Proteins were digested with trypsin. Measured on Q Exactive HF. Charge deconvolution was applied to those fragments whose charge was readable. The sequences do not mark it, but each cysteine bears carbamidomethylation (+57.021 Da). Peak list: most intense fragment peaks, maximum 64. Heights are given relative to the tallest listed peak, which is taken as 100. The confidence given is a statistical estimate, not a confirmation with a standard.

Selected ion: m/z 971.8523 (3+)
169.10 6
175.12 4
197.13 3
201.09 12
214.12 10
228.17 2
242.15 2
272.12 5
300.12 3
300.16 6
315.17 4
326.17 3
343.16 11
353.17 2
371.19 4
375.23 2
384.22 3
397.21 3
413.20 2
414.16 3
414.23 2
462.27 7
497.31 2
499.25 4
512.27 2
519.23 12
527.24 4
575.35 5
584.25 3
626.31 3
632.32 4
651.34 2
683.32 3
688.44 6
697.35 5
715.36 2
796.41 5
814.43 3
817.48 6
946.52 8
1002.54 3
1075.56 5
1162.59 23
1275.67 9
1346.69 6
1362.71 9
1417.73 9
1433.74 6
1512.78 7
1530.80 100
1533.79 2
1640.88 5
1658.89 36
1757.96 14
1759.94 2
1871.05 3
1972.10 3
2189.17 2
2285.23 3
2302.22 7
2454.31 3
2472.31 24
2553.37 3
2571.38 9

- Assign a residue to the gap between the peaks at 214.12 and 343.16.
  The difference is 129.04, which corresponds to glutamate (E), residue mass 129.04.

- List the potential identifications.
  AAAEVGINSETIVKPASISEEELLSSIR 99%

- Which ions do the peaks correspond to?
  1530.80 y14, 1658.89 y15, 2472.31 y23, 1162.59 y10, 1757.96 y16, 201.09 AE internal, 343.16 b4, 214.12 b3, 1275.67 y11, 1362.71 y12, 2571.38 y24, 946.52 y8, 462.27 y4, 2302.22 y21, 1512.78 y14-H2O, 169.10 PA internal, 688.44 y6, 1433.74 y13, 817.48 y7, 300.16 AEV internal, 1640.88 y15-H2O, 575.35 y5, 1075.56 y9, 272.12 AAE internal, 315.17 a4, 499.25 b6, 175.12 y1, 371.19 AAEV internal, 1972.10 y18, 1871.05 y17, 2454.31 y23-H2O, 2553.37 y24-H2O, 384.22 VGIN internal, 228.17 VK internal, 375.23 y3

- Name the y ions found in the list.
  y1, y3, y4, y5, y6, y7, y8, y9, y10, y11, y12, y13, y14, y15, y16, y17, y18, y21, y23 and y24.